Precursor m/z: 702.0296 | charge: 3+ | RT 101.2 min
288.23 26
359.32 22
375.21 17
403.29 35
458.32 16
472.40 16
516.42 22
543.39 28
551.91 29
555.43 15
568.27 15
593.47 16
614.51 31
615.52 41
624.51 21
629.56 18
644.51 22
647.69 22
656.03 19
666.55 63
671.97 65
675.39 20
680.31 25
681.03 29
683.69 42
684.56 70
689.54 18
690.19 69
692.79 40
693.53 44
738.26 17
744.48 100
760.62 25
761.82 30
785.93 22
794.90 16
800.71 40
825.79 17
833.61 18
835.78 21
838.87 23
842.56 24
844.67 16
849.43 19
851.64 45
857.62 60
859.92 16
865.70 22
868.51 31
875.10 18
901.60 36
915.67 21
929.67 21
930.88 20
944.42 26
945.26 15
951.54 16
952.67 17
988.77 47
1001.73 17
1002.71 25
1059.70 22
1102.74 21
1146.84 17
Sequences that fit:
  EVTKNEDSVTGSIDILDIR, probability 99%
PTMs: none
Formula: C88H150N24O35
Calculated mass: 2103.0695 Da
Intensity explained: 33%
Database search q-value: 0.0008
Protein's organism: Staphylococcus aureus
Peak annotations: y2 = 288.23 | y3 = 403.29 | y4 = 516.42 | y5 = 629.56 | y6 = 744.48 | y7 = 857.62 | y9 = 1001.73 | y10 = 1102.74 | y10^2 = 551.91 | b4 = 458.32 | b12^2 = 624.51 | b13^2 = 681.03 | b15^2 = 794.90 | b16^2 = 851.64 | b12-18^2 = 615.52 | b13-18^2 = 671.97 | b15-18^2 = 785.93 | b16-18^2 = 842.56

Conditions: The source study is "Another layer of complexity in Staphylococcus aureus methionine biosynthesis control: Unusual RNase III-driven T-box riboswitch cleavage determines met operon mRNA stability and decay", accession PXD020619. The sample comes from Staphylococcus aureus subsp. aureus str. Newman. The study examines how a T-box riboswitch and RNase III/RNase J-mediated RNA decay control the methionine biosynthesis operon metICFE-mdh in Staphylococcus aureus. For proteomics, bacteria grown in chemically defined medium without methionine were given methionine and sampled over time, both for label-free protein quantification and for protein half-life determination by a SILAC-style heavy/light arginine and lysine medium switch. The sample: strain: Newman; material: cells; medium: chemically defined medium without methionine; treatment: methionine addition after methionine deprivation; dose: 10 mM methionine; time: 240 min after methionine addition; method: Orbitrap Elite, label-free. Proteins were subjected to digestion with trypsin. Precursors were fragmented using CID. Fragment masses are of low resolution, good to about 0.5 m/z.